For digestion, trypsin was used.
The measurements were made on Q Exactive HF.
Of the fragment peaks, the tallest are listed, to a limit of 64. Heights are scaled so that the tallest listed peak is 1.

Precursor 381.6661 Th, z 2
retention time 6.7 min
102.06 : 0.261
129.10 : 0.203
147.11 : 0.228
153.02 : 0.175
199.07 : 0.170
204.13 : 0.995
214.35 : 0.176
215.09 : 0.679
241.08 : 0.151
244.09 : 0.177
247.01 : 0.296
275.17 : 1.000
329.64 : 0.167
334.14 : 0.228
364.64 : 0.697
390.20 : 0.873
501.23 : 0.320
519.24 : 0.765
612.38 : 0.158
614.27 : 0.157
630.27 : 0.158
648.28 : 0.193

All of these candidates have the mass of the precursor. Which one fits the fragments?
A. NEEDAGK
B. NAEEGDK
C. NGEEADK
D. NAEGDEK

Final answer: A, NEEDAGK.

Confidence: 0.99
Peak identities:
mz,ion
102.06,E immonium
129.10,y1-18
147.11,y1
204.13,y2
244.09,b2
275.17,y3
390.20,y4
501.23,y5-18
519.24,y5
648.28,y6